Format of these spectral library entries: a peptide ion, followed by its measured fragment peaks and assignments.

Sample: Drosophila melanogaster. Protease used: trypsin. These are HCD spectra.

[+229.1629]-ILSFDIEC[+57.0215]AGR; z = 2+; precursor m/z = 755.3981
102.055 [4%] "immonium E"
106.125 [3%]
112.087 [6%] "immonium R-NH3"
115.087 [3%]
116.071 [5%]
120.081 [27%] "immonium F"
133.043 [5%] "immonium C(cam)"
138.613 [3%]
157.134 [3%]
158.093 [14%] "y1-NH3+"
172.108 [4%]
175.119 [22%] "y1+"
176.160 [7%]
183.149 [9%]
185.128 [3%]
186.113 [3%]
186.153 [4%]
188.160 [10%]
188.668 [3%]
197.128 [3%]
201.124 [12%]
204.080 [6%]
207.113 [4%]
211.144 [5%]
213.721 [9%]
215.114 [5%] "y2-NH3+"
215.139 [8%]
228.164 [3%]
228.171 [66%]
229.118 [7%]
229.167 [4%]
230.170 [100%] "whole tag"
232.075 [7%]
232.141 [4%] "y2+"
235.108 [5%]
243.134 [7%]
245.077 [4%]
248.181 [5%]
256.166 [29%]
263.103 [14%]
272.070 [3%]
286.151 [4%] "y3-NH3+"
289.097 [3%] "internal C[+57.0215]AG"
303.178 [5%] "y3+"
315.259 [22%] "a1+"
343.254 [19%] "b1+"
350.134 [17%] "internal SFD"
371.674 [3%]
376.187 [3%] "internal FDI"
376.275 [16%]
385.208 [17%]
392.145 [4%]
446.181 [7%] "y4-NH3+"
456.338 [7%] "b2+"
463.208 [10%] "y4+"
463.222 [4%] "internal LSFD"
473.328 [35%]
543.372 [8%] "b3+"
705.335 [23%] "y6+"
805.466 [31%] "b5+"
1167.546 [4%] "y10+"
1334.643 [3%]
1351.667 [3%]
1352.663 [5%]
Estimated probability: 99%